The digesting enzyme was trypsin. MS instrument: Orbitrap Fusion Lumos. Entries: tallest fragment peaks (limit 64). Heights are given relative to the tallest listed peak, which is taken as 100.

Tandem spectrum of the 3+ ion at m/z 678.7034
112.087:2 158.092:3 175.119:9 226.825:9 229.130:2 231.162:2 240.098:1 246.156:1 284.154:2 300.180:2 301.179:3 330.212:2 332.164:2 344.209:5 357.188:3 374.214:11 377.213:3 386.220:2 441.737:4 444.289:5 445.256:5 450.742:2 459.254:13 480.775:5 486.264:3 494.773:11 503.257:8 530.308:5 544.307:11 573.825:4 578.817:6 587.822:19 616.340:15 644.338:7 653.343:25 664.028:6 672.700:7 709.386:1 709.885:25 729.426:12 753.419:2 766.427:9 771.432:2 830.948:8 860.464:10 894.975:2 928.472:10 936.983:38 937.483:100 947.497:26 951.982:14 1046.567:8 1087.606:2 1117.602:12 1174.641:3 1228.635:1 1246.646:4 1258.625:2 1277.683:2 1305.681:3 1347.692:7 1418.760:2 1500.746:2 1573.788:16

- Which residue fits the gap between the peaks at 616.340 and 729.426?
  Gap of 113.086 observed, consistent with residue mass 113.084 for leucine or isoleucine (L/I).

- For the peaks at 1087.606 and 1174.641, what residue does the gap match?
  Gap: 87.035 | Match: serine (S) | Residue mass: 87.032

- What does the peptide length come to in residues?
  The peptide is 15 residues long.

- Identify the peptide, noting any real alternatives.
  1) [TMTpro]-RPETEAVSMLLEQAR, probability 0.99

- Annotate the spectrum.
  112.087: imm(R-NH3), 158.092: y1-NH3, 175.119: y1, 229.130: y2-NH3, 231.162: b1++, 246.156: y2, 332.164: int SML, 344.209: b3++, 357.188: y3-NH3, 374.214: y3, 386.220: b4-NH3++, 450.742: b5-NH3++, 459.254: b5++, 486.264: b6-NH3++, 494.773: b6++, 503.257: y4, 544.307: b7++, 578.817: b8-H2O++, 587.822: b8++, 616.340: y5, 644.338: b9-H2O++, 653.343: b9++, 672.700: precursor-H2O+++, 709.885: b10++, 729.426: y6, 766.427: b11++, 771.432: b4-NH3, 830.948: b12++, 860.464: y7, 894.975: b13++, 947.497: y8, 1046.567: y9, 1087.606: b7, 1117.602: y10, 1174.641: b8, 1228.635: y11-H2O, 1246.646: y11, 1277.683: a9, 1305.681: b9, 1347.692: y12, 1418.760: b10, 1573.788: y14

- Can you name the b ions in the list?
  b1, b3, b5, b6, b7, b8, b9, b10, b11, b12 and b13.

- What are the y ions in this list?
  y1, y2, y3, y4, y5, y6, y7, y8, y9, y10, y11, y12 and y14.

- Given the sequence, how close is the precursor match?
  With a calculated m/z of 678.7039, the error comes to -0.8 ppm.